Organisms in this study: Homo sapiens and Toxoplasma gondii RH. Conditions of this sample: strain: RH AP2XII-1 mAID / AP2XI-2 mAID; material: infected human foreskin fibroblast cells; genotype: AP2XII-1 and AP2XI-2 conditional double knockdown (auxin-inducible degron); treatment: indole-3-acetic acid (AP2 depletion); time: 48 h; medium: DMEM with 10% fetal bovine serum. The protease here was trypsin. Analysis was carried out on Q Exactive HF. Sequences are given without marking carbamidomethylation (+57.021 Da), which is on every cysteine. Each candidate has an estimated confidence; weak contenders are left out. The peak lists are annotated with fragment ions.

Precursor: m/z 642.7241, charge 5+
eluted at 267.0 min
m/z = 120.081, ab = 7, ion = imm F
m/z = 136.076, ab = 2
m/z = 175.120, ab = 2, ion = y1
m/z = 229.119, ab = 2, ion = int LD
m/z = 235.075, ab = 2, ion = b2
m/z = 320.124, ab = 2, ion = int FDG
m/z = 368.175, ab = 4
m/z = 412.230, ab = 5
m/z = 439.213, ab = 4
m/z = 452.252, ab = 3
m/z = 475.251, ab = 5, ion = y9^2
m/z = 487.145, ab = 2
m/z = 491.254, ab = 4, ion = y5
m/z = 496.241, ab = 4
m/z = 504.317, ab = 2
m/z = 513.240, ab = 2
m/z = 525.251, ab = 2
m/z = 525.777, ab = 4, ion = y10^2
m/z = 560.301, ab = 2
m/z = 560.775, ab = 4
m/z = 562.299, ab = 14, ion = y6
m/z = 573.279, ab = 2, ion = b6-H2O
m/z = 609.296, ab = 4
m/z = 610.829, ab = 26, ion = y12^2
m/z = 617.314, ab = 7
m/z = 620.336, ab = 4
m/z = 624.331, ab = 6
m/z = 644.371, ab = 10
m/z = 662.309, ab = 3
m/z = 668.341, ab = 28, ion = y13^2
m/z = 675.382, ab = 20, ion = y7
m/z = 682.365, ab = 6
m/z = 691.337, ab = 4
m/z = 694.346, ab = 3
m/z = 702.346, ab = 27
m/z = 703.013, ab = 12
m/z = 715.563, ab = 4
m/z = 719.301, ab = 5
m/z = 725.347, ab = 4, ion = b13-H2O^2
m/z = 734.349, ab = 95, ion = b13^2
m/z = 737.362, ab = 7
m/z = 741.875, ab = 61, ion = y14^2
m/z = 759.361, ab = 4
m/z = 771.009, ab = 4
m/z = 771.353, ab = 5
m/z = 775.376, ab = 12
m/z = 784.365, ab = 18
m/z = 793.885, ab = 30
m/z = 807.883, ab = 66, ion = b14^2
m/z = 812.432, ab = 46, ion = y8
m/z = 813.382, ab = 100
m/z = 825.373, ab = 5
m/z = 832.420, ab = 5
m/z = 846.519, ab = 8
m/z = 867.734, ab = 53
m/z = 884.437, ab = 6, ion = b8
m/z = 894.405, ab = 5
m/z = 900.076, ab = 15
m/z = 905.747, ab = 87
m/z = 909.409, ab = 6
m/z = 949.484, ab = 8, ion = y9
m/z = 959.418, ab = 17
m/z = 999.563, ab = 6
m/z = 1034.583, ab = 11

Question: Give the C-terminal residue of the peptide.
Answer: R, that is, arginine.

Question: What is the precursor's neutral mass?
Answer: The m/z less the proton mass (1.00728), all multiplied by 5, is 3208.584 Da.

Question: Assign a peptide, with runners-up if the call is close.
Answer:
#1 SM[Oxidation]LSGVHRPEELDFIFDGLTHHLASAASR	firm, 99%

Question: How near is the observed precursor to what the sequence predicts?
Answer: Theoretical m/z = 642.7218, thus error = +3.7 ppm.

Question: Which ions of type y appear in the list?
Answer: y1, y5, y6, y7, y8, y9, y10, y12, y13 and y14.

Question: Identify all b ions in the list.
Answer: b2, b8, b13 and b14.

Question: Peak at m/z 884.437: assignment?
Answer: The signal at m/z 884.437 corresponds to b8, namely the first 8 residues (SMLSGVHR), charge 1+.